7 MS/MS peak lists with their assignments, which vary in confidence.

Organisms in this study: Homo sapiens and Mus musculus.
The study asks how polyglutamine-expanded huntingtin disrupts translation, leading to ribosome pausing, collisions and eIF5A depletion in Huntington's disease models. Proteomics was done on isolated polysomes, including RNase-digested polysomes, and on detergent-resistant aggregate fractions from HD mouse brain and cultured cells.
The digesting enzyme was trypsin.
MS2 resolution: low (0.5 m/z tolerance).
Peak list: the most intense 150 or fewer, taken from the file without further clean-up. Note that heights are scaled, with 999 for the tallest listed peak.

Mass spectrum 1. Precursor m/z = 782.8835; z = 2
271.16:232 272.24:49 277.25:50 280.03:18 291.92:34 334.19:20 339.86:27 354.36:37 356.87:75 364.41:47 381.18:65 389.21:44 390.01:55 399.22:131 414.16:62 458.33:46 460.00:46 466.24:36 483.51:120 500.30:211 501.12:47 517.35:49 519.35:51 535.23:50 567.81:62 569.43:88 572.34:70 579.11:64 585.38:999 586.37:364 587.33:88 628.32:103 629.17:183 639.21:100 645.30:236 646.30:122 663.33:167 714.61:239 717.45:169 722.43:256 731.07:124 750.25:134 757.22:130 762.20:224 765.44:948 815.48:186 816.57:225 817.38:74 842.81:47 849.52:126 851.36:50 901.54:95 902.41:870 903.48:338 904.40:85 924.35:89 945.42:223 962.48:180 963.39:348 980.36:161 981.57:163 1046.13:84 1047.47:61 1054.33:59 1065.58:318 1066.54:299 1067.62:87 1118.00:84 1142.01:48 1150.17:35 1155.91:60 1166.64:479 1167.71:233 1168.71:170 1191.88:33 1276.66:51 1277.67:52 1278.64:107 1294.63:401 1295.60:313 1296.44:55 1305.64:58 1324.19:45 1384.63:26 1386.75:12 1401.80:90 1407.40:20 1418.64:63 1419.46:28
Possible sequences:
1. NK[Formyl]QTYSTEPNNLK | 80%
2. [Formyl]-NKQTYSTEPNNLK | 10%
Observed mass: 1563.752 Da
Interpreted peaks (top candidate): 585.38 [y5], 815.48 [y7], 902.41 [y8], 1065.58 [y9], 1166.64 [y10], 1294.63 [y11], 271.16 [b2], 399.22 [b3], 500.30 [b4], 663.33 [b5], 750.25 [b6], 851.36 [b7], 980.36 [b8], 1305.64 [b11], 1418.64 [b12], 1047.47 [y9-H2O], 1276.66 [y11-H2O], 381.18 [b3-H2O], 645.30 [b5-H2O], 962.48 [b8-H2O], 722.43 [a6], 501.12 [b4 13C], 586.37 [y5 13C], 903.48 [y8 13C], 1167.71 [y10 13C], 1295.60 [y11 13C], 1419.46 [b12 13C]

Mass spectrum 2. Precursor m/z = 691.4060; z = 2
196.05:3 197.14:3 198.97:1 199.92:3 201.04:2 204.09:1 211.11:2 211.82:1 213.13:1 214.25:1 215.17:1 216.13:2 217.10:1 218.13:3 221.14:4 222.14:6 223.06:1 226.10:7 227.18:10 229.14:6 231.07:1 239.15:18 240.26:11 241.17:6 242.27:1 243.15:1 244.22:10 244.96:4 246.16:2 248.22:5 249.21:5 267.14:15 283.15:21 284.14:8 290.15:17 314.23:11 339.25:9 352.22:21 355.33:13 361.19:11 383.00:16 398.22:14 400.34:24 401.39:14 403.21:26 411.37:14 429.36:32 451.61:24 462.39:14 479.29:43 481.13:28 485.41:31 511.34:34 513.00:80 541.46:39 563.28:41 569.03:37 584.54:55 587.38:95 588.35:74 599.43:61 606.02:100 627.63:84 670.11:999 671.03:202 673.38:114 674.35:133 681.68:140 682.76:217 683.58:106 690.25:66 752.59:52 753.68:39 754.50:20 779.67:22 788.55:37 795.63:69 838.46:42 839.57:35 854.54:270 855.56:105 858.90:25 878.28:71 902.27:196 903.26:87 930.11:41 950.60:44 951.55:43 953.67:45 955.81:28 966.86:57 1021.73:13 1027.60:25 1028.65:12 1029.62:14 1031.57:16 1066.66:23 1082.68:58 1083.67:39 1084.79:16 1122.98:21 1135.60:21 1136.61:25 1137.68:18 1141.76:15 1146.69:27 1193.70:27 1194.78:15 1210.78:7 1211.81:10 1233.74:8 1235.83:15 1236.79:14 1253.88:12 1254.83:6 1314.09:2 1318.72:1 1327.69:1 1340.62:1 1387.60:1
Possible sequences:
1. K[Carbamyl]KEVPAVPETLK | 80%
Observed mass: 1380.797 Da
Interpreted peaks: 587.38 [y5], 854.54 [y8], 953.67 [y9], 1082.68 [y10], 606.02 [y11^2], 429.36 [b3], 795.63 [b7], 1193.70 [y11-NH3], 283.15 [b2-NH3], 511.34 [b4-NH3], 682.76 [prec-H2O^2], 855.56 [y8 13C], 1083.67 [y10 13C], 1194.78 [y11-NH3 13C]

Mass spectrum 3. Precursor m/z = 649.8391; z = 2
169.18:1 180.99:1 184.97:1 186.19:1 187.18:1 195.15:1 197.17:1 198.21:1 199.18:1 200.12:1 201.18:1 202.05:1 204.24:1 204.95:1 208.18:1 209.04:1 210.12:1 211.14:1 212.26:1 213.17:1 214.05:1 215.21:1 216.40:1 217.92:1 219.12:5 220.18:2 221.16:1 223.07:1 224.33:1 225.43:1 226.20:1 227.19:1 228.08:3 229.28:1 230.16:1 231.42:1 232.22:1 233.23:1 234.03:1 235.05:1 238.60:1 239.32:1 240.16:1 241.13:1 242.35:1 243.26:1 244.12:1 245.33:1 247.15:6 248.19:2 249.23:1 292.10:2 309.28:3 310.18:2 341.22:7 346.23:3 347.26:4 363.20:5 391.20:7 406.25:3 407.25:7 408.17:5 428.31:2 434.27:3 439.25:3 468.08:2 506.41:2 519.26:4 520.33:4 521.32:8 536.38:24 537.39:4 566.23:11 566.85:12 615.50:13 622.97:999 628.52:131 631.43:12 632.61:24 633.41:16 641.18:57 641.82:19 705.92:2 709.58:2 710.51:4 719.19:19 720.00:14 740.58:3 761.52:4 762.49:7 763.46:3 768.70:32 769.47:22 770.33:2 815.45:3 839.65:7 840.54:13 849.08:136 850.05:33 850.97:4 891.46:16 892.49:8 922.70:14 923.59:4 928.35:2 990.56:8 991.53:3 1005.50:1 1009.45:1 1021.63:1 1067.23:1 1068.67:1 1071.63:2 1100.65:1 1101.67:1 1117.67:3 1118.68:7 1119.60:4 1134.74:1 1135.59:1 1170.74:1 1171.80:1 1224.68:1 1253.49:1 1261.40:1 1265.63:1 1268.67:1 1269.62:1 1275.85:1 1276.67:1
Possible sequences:
1. [Carbamyl]-HQVEQLSSSLK | 25%
2. HQVEQLSSSLK[Carbamyl] | 15%
Observed mass: 1297.664 Da
Interpreted peaks (top candidate): nothing assigned

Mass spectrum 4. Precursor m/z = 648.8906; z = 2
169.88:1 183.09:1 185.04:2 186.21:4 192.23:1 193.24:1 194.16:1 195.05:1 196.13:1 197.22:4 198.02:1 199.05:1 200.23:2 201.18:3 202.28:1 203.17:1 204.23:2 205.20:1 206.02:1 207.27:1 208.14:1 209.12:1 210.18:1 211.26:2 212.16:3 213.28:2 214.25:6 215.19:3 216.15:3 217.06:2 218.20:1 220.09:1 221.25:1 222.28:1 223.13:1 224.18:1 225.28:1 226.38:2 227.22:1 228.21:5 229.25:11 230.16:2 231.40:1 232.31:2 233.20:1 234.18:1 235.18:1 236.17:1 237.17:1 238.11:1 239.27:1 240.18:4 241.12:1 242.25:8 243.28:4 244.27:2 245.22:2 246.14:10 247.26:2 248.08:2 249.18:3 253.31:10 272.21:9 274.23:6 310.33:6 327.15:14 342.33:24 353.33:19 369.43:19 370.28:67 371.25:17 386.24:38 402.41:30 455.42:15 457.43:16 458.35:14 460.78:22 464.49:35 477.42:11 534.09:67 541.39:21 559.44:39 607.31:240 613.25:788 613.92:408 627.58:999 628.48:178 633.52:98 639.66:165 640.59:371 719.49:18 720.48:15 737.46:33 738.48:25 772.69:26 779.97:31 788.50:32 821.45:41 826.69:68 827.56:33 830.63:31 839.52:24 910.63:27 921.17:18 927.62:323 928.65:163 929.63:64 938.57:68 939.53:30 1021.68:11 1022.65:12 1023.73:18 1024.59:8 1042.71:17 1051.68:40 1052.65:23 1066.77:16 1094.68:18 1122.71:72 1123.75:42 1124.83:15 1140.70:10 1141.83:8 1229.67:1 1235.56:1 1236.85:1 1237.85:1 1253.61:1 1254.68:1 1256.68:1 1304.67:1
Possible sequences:
1. [Carbamyl]-GIRPGLTTVLAR | 75%
Observed mass: 1295.767 Da
Interpreted peaks: 559.44 [y5], 830.63 [y8], 927.62 [y9], 464.49 [y9^2], 370.28 [b3], 738.48 [b7], 839.52 [b8], 938.57 [b9], 1051.68 [b10], 1122.71 [b11], 541.39 [y5-H2O], 821.45 [b8-H2O], 639.66 [prec-H2O^2], 371.25 [b3 13C], 928.65 [y9 13C], 939.53 [b9 13C], 1052.65 [b10 13C], 1123.75 [b11 13C]

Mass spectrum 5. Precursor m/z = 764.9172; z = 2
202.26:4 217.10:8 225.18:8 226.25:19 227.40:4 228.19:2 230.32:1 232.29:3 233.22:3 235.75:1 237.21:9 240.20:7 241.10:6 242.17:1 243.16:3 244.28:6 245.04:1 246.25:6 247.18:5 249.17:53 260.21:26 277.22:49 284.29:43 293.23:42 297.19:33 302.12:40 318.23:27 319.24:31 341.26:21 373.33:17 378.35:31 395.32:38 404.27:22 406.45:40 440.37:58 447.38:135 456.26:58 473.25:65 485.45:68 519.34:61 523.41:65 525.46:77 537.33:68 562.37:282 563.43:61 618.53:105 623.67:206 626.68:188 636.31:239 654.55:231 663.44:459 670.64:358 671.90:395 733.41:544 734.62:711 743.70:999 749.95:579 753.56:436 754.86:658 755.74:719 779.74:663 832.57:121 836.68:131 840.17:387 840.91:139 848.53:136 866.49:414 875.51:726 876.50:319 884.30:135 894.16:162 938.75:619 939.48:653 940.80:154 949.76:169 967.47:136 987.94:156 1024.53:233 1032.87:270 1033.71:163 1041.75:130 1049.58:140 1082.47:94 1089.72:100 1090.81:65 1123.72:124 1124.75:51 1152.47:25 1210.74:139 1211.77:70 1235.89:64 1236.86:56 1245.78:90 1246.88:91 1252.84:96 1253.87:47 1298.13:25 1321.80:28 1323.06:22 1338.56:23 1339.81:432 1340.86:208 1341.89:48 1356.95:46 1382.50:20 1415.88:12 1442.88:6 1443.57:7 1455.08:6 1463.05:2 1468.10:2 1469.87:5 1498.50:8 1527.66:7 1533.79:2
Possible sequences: unassigned
Observed mass: 1527.820 Da

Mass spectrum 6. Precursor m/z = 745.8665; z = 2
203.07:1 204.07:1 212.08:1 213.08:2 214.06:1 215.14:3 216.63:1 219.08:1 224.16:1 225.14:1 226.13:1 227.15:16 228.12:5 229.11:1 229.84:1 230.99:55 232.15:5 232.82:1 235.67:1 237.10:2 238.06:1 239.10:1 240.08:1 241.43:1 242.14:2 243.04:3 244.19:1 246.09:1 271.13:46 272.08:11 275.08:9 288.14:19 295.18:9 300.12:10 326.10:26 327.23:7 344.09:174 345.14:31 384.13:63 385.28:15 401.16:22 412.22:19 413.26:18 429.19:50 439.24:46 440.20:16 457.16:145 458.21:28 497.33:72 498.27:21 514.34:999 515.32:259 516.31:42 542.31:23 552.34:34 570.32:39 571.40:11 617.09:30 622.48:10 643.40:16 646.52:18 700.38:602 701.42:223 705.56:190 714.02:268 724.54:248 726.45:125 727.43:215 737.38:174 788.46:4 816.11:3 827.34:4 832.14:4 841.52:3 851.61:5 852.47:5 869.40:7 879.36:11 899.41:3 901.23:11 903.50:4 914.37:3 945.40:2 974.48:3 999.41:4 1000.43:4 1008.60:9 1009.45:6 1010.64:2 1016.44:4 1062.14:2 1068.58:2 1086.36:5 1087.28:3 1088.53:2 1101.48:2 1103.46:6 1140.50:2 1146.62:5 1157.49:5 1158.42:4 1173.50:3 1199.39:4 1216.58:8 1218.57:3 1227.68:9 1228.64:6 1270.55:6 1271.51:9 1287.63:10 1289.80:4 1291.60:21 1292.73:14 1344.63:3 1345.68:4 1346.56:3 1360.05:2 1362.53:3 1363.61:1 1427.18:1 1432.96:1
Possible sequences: none found
Observed mass: 1489.718 Da

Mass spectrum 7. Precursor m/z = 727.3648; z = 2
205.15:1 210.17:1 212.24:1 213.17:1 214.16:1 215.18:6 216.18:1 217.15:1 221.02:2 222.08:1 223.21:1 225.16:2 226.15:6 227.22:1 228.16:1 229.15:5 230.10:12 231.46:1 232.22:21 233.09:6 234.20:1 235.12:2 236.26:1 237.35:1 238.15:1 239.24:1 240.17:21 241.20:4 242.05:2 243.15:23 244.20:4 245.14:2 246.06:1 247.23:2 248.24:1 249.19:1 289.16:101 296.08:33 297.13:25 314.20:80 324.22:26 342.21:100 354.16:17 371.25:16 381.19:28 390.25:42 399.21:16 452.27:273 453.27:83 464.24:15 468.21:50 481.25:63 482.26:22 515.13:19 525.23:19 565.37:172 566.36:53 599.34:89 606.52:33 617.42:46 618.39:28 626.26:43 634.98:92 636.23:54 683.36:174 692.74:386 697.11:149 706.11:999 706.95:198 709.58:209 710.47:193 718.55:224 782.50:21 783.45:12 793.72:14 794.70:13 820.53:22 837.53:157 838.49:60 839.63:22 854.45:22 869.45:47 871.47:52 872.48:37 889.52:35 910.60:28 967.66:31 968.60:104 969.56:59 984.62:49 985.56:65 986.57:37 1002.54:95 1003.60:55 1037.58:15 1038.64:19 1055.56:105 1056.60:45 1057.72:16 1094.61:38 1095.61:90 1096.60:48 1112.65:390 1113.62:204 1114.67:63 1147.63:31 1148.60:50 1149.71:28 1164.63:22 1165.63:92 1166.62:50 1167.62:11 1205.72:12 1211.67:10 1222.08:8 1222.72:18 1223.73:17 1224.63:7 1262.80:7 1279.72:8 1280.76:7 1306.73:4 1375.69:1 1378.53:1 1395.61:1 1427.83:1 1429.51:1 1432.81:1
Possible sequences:
1. GGAGVGSMTK[Carbamyl]IYGGR | 90%
Modified residues: carbamylation on K10; Formula: C60H100N20O20S; Theoretical neutral mass: 1452.7143 Da; Mass error: +0.5 ppm; Intensity explained: 48%; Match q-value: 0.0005; Observed mass: 1452.715 Da; Order not fixed by the main ion series: G1-A3, T9-K10, G14-R15
Interpreted peaks: 232.22 [y2], 289.16 [y3], 452.27 [y4], 565.37 [y5], 837.53 [y7], 968.60 [y8], 1055.56 [y9], 1112.65 [y10], 606.52 [y11^2], 634.98 [y12^2], 243.15 [b4], 342.21 [b5], 617.42 [b8], 889.52 [b10], 1002.54 [b11], 1165.63 [b12], 820.53 [y7-NH3], 1094.61 [y10-H2O], 1095.61 [y10-NH3], 324.22 [b5-H2O], 381.19 [b6-H2O], 468.21 [b7-H2O], 599.34 [b8-H2O], 871.47 [b10-H2O], 984.62 [b11-H2O], 985.56 [b11-NH3], 1147.63 [b12-H2O], 1148.60 [b12-NH3], 314.20 [a5], 453.27 [y4 13C], 566.36 [y5 13C], 838.49 [y7 13C], 969.56 [y8 13C], 986.57 [b11-NH3 13C], 1003.60 [b11 13C], 1056.60 [y9 13C], 1096.60 [y10-NH3 13C], 1113.62 [y10 13C], 1149.71 [b12-NH3 13C], 1166.62 [b12 13C]